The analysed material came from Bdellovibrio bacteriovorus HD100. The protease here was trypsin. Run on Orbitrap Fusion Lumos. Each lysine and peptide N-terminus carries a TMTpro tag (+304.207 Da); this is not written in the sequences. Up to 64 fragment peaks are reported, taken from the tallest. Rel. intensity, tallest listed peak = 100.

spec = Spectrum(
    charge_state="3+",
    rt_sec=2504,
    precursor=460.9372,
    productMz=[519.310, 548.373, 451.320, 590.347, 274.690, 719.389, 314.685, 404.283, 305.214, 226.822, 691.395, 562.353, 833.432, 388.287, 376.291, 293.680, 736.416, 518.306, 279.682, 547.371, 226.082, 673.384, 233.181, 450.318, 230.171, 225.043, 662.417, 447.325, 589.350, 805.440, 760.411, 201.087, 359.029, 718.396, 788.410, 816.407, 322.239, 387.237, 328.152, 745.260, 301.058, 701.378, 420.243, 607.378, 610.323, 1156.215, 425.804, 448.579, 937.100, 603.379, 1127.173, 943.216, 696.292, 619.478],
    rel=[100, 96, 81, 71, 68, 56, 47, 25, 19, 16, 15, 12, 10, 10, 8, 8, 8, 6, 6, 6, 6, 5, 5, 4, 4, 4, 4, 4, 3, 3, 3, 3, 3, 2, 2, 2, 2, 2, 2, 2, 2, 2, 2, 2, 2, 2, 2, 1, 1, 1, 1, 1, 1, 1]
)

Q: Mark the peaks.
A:
451.32 y1 +K
548.37 y2 +P
274.69 y2²⁺
662.42 y3 +N
404.28 b1 +V
519.31 b2 +D
590.35 b3 +A
719.39 b4 +E
833.43 b5 +N
701.38 b4-H2O
816.41 b5-NH3
376.29 a1
562.35 a3
691.40 a4
805.44 a5
201.09 AE internal
305.21 whole tag

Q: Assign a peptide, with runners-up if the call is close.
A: VDAENPK 98%

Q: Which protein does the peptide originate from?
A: Acyl-CoA thioester hydrolase (Bd1827, Q6MM21), residues 110 to 116.

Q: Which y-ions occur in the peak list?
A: y1, y2 and y3.

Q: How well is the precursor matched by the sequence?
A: Error -0.6 ppm vs. calculated m/z 460.9375.